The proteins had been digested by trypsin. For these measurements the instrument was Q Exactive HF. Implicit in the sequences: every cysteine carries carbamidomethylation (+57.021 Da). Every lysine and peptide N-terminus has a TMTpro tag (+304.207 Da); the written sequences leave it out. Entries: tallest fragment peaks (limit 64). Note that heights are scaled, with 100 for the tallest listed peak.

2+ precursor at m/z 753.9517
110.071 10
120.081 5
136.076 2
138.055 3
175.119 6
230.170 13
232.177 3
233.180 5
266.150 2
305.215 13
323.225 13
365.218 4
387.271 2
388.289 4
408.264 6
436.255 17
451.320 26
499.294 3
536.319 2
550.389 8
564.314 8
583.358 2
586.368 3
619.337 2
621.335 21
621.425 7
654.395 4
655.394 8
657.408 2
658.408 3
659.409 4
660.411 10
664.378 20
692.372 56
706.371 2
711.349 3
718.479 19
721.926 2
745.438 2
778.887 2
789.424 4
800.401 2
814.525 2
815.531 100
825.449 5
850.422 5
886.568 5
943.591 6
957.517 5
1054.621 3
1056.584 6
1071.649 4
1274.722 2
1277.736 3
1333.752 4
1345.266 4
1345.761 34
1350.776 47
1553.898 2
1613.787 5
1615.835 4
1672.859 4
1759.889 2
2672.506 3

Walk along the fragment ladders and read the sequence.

Precursor m/z 753.9517 at 2+ works out to 1505.889 Da neutral mass.

The y series goes from the C-terminus, and its starting value is water plus a proton (19.018):
y1 451.320: +432.302 = K(+304.21)
y2 550.389: +99.069 = V
y3 621.425: +71.036 = A
y4 718.479: +97.054 = P
y5 815.531: +97.052 = P
y6 886.568: +71.037 = A
y7 943.591: +57.023 = G
y8 1071.649: +128.058 = Q
Last y ion to whole peptide (MH+): 435.25 = M with the terminal +304.21

b ladder, starting at 1.007 for a proton, read from the N-terminus:
b1 436.255: +435.248 = M with the terminal +304.21
b2 564.314: +128.059 = Q
b3 621.335: +57.021 = G
b4 692.372: +71.037 = A
b5 789.424: +97.052 = P
b7 957.517: +168.093 = perhaps A + P (order unknown)
b8 1056.584: +99.067 = V
The gap from the last b ion to the whole peptide (MH+, less water) is 432.30, which corresponds to K(+304.21)

Matched peptide: MQGAPPAVK. Calculated mass: 1505.889 Da.

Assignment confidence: 0.99
Ions assigned:
| m/z | ion |
|---|---|
| 451.320 | y1 |
| 550.389 | y2 |
| 621.425 | y3 |
| 718.479 | y4 |
| 815.531 | y5 |
| 886.568 | y6 |
| 943.591 | y7 |
| 1071.649 | y8 |
| 436.255 | b1 |
| 564.314 | b2 |
| 621.335 | b3 |
| 692.372 | b4 |
| 789.424 | b5 |
| 957.517 | b7 |
| 1056.584 | b8 |
| 1054.621 | y8-NH3 |
| 664.378 | a4 |
| 745.438 | precursor-NH3^2+ |
| 266.150 | int. APP |
| 365.218 | int. PPAV |
| 305.215 | intact tag |